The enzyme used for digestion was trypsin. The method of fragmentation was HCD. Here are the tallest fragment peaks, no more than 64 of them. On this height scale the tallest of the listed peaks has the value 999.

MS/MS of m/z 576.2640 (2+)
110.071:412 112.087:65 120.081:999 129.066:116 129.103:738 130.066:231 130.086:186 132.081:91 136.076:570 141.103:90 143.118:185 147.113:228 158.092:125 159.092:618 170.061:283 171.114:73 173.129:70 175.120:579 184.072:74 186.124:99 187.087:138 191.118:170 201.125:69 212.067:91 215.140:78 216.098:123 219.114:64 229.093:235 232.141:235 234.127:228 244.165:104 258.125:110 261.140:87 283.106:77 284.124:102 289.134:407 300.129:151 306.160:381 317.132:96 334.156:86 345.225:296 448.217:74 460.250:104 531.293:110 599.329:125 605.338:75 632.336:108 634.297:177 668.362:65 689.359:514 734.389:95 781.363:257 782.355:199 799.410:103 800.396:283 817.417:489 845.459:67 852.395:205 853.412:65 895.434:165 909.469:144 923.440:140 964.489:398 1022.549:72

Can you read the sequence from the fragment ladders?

The neutral mass of the precursor (m/z 576.2640, 2+) is 1150.513 Da.

y ladder, starting at 19.018 for water plus a proton, read from the C-terminus:
y1 175.120: +156.102 = R
y2 232.141: +57.021 = G
y4 448.217: +216.076 = maybe C + L/I, or D + T, or E + S; order not shown
y5 634.297: +186.080 = W
y6 781.363: +147.066 = F
y7 852.395: +71.032 = A
y8 923.440: +71.045 = A
From the final y ion to the full peptide (MH+): 228.08 = maybe M + P, or N + N; order not shown

With a proton (1.007) as the starting point, the b ladder from the N-terminus reads:
b2 229.093: +228.086 = maybe M + P, or N + N; order not shown
b3 300.129: +71.036 = A

These singly charged ions give only part of the sequence: (228.086 Da)AAFW(216.076 Da)GR.

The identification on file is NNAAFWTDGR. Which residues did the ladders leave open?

228.086: NN, 228.086 by calculation
216.076: TD, 216.075 by calculation
Calculated mass 1150.516 Da; observed 1150.513 Da.

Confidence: near certain
Ions assigned:
mz,ion
112.087,R-NH3 immonium
120.081,F immonium
158.092,y1-NH3
159.092,W immonium
175.120,y1
212.067,b2-NH3
229.093,b2
232.141,y2
283.106,b3-NH3
300.129,b3
448.217,y4
634.297,y5
781.363,y6
852.395,y7
923.440,y8
Probable co-eluting peptide: WFQGTADAVR, 2+, precursor 575.78. Ions: b2 334.156, y3 345.225, y4 460.250, y5 531.293, y6 632.336, y7 689.359, y8 817.417, y9 964.489